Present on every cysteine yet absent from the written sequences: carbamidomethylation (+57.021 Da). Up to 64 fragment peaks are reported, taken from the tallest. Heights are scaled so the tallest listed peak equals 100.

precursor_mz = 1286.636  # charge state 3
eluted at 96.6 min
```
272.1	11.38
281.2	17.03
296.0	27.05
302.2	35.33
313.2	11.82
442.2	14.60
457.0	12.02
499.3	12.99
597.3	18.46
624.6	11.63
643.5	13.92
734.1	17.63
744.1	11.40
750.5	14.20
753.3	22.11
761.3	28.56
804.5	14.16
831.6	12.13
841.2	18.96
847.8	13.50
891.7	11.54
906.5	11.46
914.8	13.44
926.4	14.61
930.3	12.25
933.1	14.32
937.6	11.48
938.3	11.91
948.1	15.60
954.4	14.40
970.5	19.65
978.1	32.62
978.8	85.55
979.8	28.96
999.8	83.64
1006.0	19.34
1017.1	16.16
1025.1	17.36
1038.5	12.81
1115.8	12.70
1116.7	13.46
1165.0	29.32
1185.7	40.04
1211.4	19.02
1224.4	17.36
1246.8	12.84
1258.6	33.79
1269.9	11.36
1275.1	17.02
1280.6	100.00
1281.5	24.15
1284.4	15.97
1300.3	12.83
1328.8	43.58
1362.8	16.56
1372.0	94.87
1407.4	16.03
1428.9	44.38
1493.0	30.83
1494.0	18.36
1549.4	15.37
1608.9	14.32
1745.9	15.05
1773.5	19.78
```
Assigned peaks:
m/z 1280.6: precursor-H2O^3
m/z 1372.0: y28^2
m/z 999.8: y20^2
m/z 1428.9: y29^2
m/z 1328.8: y27^2
m/z 1258.6: y12
m/z 1493.0: y30^2
m/z 761.3: b7
m/z 1773.5: y35^2
m/z 597.3: b6-NH3
m/z 1549.4: y31^2
m/z 442.2: y4
m/z 1608.9: y16
m/z 643.5: y6
m/z 1116.7: b22-H2O^2
m/z 499.3: b5
m/z 1300.3: y26^2
m/z 313.2: b3
m/z 272.1: y2
Suggested sequence: QALGEDFIQLSGEDATALGFN(+0.98)AHGGVGCISVVSNVAPR
Confidence in the match: 0.75
Alternative assignments: none of these (confidence 0.25)

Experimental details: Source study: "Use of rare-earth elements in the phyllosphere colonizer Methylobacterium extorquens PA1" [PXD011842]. The origin of the sample is Methylorubrum extorquens PA1. Experimental condition: strain: PA1; material: bacterial cells. Digested with trypsin. Spectra from Orbitrap Fusion, fragmentation method HCD. Fragment masses are of low resolution, good to about 0.5 m/z.